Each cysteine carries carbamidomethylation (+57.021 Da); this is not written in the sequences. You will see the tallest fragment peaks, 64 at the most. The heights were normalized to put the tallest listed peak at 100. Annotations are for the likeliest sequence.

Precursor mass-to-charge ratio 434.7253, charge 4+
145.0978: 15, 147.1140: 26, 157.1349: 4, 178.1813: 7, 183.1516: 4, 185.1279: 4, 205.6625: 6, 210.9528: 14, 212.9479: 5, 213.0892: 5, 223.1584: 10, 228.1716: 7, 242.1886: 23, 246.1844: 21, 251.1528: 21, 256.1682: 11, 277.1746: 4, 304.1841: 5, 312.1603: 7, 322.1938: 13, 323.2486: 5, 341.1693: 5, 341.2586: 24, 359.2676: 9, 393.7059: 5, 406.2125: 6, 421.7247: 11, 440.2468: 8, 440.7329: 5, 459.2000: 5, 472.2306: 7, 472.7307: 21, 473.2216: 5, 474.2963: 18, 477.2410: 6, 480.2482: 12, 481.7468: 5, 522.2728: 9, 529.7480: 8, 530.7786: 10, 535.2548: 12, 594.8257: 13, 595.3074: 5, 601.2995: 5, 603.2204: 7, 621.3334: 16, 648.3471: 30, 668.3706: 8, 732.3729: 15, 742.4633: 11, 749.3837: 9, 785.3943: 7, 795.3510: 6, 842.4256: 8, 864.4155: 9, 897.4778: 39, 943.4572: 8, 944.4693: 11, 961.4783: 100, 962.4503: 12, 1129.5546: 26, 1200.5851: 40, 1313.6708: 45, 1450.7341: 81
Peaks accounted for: 147.11: y1; 246.18: y2; 406.21: y3; 535.25: y4; 648.35: y5; 785.39: y6; 842.43: y7; 421.72: y7++; 529.75: y9++; 1129.55: y10; 1200.59: y11; 1313.67: y12; 1450.73: y13; 304.18: b6++; 228.17: y2-H2O; 477.24: y8-H2O++; 145.10: a2; 256.17: internal LAA
Proposed peptide: TALHLAASEGHLECVK
Reliability: secure, 99%
PTMs: only the fixed ones
Formula: C74H122N22O24S
Error: -0.1 ppm
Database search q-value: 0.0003
Residues whose order the peaks leave open: T1-L3, S8-E9

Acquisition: The specimen is from Drosophila melanogaster. Conditions of this sample: strain: S2 cells; material: nuclear extract; extract: immunoprecipitation eluate. The protease here was trypsin. Acquired on Orbitrap Fusion Lumos.